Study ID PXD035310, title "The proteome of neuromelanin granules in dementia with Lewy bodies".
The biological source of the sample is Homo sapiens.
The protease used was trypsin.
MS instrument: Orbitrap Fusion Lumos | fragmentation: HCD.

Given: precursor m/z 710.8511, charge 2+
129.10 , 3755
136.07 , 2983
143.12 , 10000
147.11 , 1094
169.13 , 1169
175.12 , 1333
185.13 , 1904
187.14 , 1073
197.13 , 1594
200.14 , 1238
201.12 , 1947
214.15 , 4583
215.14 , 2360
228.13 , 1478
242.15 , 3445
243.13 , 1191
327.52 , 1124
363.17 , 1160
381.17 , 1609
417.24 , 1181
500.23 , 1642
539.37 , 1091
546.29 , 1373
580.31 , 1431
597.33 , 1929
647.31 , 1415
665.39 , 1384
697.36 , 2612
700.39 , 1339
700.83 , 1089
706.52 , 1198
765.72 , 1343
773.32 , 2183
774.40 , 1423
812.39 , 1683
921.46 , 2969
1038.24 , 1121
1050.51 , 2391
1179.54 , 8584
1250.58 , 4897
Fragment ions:
m/z 143.12: a1
m/z 175.12: y1
m/z 214.15: a2
m/z 215.14: int EL-CO
m/z 242.15: b2
m/z 243.13: int EL
m/z 417.24: y3
m/z 500.23: b4
m/z 546.29: y4
m/z 774.40: y6
m/z 921.46: y7
m/z 1050.51: y8
m/z 1179.54: y9
m/z 1250.58: y10
Candidates, best first:
- (cam)-IAEEFEVELER, probability 85%
PTMs: carbamidomethylation on the N-terminus; Bonds covered: 8 of 10; Protein: Pyruvate carboxylase, mitochondrial (PC, P11498); Organism: Homo sapiens; Observed mass: 1419.688 Da